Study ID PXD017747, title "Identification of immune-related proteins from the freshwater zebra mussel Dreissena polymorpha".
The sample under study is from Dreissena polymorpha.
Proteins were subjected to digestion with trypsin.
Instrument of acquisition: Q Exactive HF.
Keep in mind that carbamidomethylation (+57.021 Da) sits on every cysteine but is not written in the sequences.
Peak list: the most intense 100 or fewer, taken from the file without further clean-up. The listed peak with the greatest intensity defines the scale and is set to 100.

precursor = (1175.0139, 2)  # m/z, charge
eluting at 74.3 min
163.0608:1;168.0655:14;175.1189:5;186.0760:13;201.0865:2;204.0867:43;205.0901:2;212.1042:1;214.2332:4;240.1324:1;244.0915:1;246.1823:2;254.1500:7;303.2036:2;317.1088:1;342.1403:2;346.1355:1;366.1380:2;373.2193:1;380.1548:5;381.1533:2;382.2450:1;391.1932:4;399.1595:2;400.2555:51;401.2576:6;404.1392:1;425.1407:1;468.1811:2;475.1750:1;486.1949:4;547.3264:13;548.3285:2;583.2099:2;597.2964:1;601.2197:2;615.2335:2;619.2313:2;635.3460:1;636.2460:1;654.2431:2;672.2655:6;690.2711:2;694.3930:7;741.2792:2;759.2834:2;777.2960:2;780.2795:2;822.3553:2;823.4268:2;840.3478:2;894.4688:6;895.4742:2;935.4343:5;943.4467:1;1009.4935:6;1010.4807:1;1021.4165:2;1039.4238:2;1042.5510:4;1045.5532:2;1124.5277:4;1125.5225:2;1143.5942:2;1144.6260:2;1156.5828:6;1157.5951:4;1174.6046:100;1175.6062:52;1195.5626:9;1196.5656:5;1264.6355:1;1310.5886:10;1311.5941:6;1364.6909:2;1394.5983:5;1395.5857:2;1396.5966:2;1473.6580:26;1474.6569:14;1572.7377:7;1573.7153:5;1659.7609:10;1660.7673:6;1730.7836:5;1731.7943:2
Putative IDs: {"GTGSGGSDASVYDADDAEFFPGVK": "very strong"}
Molecular formula: C101H145N25O40; Mass error: +2.2 ppm; Bonds covered: 15 of 23; From protein: Xylose isomerase (DPMN_174954, A0A9D4E4B6); Position in protein: 10-33; Residues whose order the peaks leave open: G1-D8, V23-K24
Peak annotations: 246.1823 [y2], 303.2036 [y3], 400.2555 [y4], 547.3264 [y5], 694.3930 [y6], 823.4268 [y7], 894.4688 [y8], 1009.4935 [y9], 1124.5277 [y10], 1195.5626 [y11], 1310.5886 [y12], 1473.6580 [y13], 1572.7377 [y14], 1659.7609 [y15], 1730.7836 [y16], 619.2313 [b8], 690.2711 [b9], 777.2960 [b10], 1039.4238 [b12], 382.2450 [y4-18], 342.1403 [b5-18], 399.1595 [b6-18], 486.1949 [b7-18], 601.2197 [b8-18], 672.2655 [b9-18], 759.2834 [b10-18], 1021.4165 [b12-18], 201.0865 [int. AE], 254.1500 [int. PGV], 317.1088 [int. GGSD], 401.2576 [y4 13C], 548.3285 [y5 13C], 895.4742 [y8 13C], 1125.5225 [y10 13C], 1196.5656 [y11 13C], 1311.5941 [y12 13C], 1474.6569 [y13 13C], 1660.7673 [y15 13C], 1731.7943 [y16 13C]